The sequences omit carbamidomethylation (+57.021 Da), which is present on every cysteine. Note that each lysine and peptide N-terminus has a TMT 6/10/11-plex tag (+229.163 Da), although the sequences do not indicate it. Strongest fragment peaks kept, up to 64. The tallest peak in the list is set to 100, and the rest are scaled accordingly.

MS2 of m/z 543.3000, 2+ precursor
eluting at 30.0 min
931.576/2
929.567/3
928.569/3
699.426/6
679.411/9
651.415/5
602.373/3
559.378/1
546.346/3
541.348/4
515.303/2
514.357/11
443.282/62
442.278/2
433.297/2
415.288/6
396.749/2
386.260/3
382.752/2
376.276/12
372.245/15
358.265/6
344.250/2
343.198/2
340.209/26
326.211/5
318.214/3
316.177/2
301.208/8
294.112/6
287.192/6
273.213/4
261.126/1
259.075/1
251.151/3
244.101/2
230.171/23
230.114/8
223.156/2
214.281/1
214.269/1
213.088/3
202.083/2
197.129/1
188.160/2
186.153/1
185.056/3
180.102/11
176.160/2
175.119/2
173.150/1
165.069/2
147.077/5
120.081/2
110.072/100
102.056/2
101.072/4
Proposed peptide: AAAVHLM(ox)Q - highly likely, 85% / another sequence or form - less likely, 15%
PTMs: oxidation on M7; Calculated mass: 1084.5902 Da; Matched intensity: 71%; Bonds covered: 6 of 7; Protein: Tetratricopeptide repeat protein 38 (Ttc38, A3KMP2); Taxon: Mus musculus; Residues the ladder does not order: V4-H5
Ion assignments: 101.072 -> immonium Q, 110.072 -> immonium H, 147.077 -> y1, 223.156 -> int HL-CO, 230.114 -> y2-CH4SO, 230.171 -> intact tag, 251.151 -> int HL, 261.126 -> int LM(ox), 273.213 -> a1, 294.112 -> y2, 301.208 -> b1, 340.209 -> b5^2, 343.198 -> y3-CH4SO, 344.250 -> a2, 372.245 -> b2, 396.749 -> b6^2, 415.288 -> a3, 443.282 -> b3, 651.415 -> a5, 679.411 -> b5

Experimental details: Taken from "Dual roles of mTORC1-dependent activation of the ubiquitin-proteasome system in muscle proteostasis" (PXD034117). The biological material was derived from Mus musculus. Sample details: material: skeletal muscle. Digest: trypsin. For these measurements the instrument was Q Exactive HF.